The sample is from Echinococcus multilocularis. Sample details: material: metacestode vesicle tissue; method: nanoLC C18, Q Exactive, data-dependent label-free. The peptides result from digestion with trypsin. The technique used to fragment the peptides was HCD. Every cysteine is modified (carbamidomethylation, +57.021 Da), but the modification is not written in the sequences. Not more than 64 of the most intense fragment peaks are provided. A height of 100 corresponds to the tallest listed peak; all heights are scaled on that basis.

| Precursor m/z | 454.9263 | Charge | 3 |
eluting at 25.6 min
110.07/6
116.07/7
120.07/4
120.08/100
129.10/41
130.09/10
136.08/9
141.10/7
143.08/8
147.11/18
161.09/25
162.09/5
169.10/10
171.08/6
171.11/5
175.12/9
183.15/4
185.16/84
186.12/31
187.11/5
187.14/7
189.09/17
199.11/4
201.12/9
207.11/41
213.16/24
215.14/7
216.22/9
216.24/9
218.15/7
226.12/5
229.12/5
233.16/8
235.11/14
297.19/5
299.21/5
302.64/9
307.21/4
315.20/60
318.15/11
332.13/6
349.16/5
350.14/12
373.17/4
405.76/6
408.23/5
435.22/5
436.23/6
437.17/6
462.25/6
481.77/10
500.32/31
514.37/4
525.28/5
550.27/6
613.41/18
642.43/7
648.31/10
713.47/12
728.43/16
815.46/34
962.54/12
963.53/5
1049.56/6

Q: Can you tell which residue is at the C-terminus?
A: Lysine, written K.

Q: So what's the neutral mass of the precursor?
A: Using (m/z − 1.00728) × 3, the mass is 1361.757 Da.

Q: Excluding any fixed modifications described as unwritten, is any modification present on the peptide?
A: Nope.

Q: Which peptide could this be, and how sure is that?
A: VLTSFSDIGKPAK
How sure: near certain
Could also be: -

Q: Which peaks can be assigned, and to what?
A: {"y1": 147.11, "y2": 218.15, "y3": 315.20, "y5": 500.32, "y6": 613.41, "y6²⁺": 307.21, "y7": 728.43, "y8": 815.46, "y8²⁺": 408.23, "y9": 962.54, "y9²⁺": 481.77, "y10": 1049.56, "y10²⁺": 525.28, "b2": 213.16, "y1-H2O": 129.10, "y1-NH3": 130.09, "y2-NH3": 201.12, "y3-H2O": 297.19, "a2": 185.16, "int(PA-CO)": 141.10, "int(TS-CO)": 161.09, "int(PA)": 169.10, "int(TS-H2O)": 171.08, "int(IG)": 171.11, "int(GK)": 186.12, "int(LT-CO)": 187.14, "int(TS)": 189.09, "int(SF-CO)": 207.11, "int(LT)": 215.14, "int(DI)": 229.12, "int(SF)": 235.11, "int(IGK)": 299.21, "int(FSD)": 350.14, "int(SDIG)": 373.17, "int(SFSD)": 437.17, "F immonium": 120.08}

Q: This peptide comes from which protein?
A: adenylate cyclase (EmuJ_001004700, A0A068YG79), residues 1167 to 1179.

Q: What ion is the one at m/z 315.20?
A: Assignment for m/z 315.20: y3, i.e. the last 3 residues (PAK), charge 1+.

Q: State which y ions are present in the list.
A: y1, y2, y3, y5, y6, y7, y8, y9 and y10.

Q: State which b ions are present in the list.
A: b2.